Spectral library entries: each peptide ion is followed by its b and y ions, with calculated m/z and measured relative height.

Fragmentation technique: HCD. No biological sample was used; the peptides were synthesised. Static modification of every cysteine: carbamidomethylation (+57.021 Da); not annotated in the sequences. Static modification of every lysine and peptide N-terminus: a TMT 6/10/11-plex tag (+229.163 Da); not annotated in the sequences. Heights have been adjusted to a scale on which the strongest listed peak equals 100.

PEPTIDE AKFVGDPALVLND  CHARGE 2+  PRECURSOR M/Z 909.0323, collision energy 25
248.088 6 y2
361.172 6 y3
460.240 3 y4
538.829 37 b6^2+
573.324 1 y5
622.874 12 b8^2+
658.465 1 b2
679.416 49 b9^2+
728.950 100 b10^2+
741.414 15 y7
785.492 51 b11^2+
842.514 25 b12^2+
904.602 3 b4
1076.651 20 b6
1244.740 3 b8
1357.824 4 b9
1456.893 4 b10

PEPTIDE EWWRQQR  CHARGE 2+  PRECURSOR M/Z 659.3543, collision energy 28
175.119 100 y1
303.178 12 y2
359.213 96 b1
431.236 22 y3
444.240 17 b4^2+
480.252 69 y6^2+
508.269 10 b5^2+
545.292 50 b2
572.298 29 b6^2+
731.371 35 b3
773.417 7 y5
887.473 21 b4
959.496 22 y6
1015.531 10 b5

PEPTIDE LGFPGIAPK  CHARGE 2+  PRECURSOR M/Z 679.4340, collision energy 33
343.254 33 b1
376.276 7 y1
400.276 31 b2
406.266 4 y6^2+
473.328 98 y2
544.366 32 y3
547.344 100 b3
644.397 2 b4
657.450 5 y4
701.418 11 b5
714.471 7 y5
811.524 87 y6
814.502 19 b6
885.540 28 b7
958.592 4 y7
1015.614 17 y8

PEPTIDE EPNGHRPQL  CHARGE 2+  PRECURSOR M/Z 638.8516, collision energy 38
357.213 26 y3
359.213 100 b1
382.698 6 b5^2+
460.749 34 b6^2+
513.314 9 y4
570.308 6 b3
573.304 7 b8^2+
627.330 8 b4
707.395 9 y6
764.389 9 b5
821.438 9 y7
918.490 89 y8
920.490 16 b6

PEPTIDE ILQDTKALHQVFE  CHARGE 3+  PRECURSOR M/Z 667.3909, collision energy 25
295.129 21 y2
394.197 5 y3
522.256 16 y4
579.368 21 b6^2+
614.887 21 b7^2+
651.374 53 y9^2+
659.315 26 y5
671.429 100 b8^2+
699.424 26 b4
739.958 100 b9^2+
803.988 37 b10^2+
853.522 16 b11^2+

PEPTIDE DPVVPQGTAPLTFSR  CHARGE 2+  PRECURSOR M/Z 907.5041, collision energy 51
175.119 14 y1
262.151 5 y2
345.197 100 b1
409.219 8 y3
442.250 45 b2
510.267 4 y4
541.318 34 b3
623.351 2 y5
640.387 17 b4
720.404 6 y6
791.441 3 y7
949.510 2 y9
1174.621 3 y11